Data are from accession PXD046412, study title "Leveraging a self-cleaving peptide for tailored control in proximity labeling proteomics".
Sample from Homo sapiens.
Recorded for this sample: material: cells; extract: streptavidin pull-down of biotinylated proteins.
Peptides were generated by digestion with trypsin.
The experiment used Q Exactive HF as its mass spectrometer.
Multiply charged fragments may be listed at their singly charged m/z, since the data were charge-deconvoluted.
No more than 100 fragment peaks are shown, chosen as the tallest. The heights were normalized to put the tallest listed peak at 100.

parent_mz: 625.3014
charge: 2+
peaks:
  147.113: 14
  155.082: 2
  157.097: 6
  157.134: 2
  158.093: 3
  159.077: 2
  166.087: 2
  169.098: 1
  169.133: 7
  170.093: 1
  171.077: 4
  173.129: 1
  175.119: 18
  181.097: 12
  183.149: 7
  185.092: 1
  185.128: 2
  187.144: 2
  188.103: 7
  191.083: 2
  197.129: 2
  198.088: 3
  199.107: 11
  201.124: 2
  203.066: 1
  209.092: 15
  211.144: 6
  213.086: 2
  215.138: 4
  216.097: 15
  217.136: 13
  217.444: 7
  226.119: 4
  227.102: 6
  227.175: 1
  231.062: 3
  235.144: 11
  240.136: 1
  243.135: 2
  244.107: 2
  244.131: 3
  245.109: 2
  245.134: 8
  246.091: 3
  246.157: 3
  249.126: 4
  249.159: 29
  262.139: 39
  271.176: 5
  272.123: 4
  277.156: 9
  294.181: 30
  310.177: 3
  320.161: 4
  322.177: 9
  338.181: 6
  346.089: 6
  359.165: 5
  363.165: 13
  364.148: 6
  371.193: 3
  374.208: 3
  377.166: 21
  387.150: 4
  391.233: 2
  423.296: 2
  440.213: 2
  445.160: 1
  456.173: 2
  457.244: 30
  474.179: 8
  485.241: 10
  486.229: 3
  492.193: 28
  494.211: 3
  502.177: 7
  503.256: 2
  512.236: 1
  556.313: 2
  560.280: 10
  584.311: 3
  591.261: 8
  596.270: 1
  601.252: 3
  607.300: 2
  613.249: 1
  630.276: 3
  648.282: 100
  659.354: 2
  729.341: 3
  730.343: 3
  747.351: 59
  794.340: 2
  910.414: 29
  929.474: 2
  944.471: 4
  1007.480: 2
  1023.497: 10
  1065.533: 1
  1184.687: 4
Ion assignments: 147.113 y1 +K, 262.139 y2 +D, 377.166 y3 +D, 492.193 y4 +D, 591.261 y5 +V, 648.282 y6 +G, 747.351 y7 +V, 910.414 y8 +Y, 1023.497 y9 +L, 227.102 b2 +EP, 244.131 y2-18, 474.179 y4-18, 630.276 y6-18, 729.341 y7-18, 209.092 b2-18, 322.177 b3-18, 485.241 b4-18, 584.311 b5-18, 199.107 a2, 157.097 internal-VG, 183.149 internal-PL-28, 203.066 internal-DD-28, 211.144 internal-PL, 231.062 internal-DD, 249.159 internal-LY-28, 272.123 internal-GVD, 277.156 internal-LY, 320.161 internal-YVG, 346.089 internal-DDD, 371.193 internal-VGVD, 374.208 internal-PLY, 387.150 internal-GVDD
Interpretation: EPLYVGVDDDK, probability 99%
PTMs: none
Monoisotopic mass: 1248.5874 Da
Precursor error: +0.7 ppm
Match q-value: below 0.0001
Taxon: Homo sapiens